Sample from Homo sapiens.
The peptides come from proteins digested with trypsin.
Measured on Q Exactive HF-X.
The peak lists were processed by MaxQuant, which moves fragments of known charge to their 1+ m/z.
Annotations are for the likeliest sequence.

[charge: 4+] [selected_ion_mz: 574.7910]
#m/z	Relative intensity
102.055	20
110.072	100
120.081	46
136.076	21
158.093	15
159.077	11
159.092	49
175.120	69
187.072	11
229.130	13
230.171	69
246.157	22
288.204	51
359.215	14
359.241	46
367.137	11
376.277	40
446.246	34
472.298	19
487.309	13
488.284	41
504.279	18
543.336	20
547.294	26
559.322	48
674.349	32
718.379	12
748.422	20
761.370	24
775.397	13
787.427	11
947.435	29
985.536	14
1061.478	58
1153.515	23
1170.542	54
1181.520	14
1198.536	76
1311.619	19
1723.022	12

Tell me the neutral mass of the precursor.
2295.135 Da, i.e. (m/z − 1.00728) × 4.

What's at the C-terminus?
It is arginine (R).

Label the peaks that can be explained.
175.12 -> y1 | 246.16 -> y2 | 359.24 -> y3 | 488.28 -> y4 | 559.32 -> y5 | 674.35 -> y6 | 775.40 -> y7 | 985.54 -> y9 | 446.25 -> b2 | 761.37 -> b4 | 947.44 -> b6 | 1061.48 -> b7 | 1198.54 -> b8 | 1311.62 -> b9 | 158.09 -> y1-NH3 | 229.13 -> y2-NH3 | 1181.52 -> b8-NH3 | 547.29 -> a3 | 1170.54 -> a8 | 159.08 -> int(AD-CO) | 187.07 -> int(AD) | 367.14 -> int(DNH) | 102.06 -> Imm-E | 110.07 -> Imm-H | 159.09 -> Imm-W | 230.17 -> tag ion

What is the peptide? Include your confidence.
[+229.1629]-SEEWADNHLPLTDAELAR
Assignment confidence: 0.99

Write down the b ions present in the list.
b2, b4, b6, b7, b8 and b9.

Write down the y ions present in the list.
y1, y2, y3, y4, y5, y6, y7 and y9.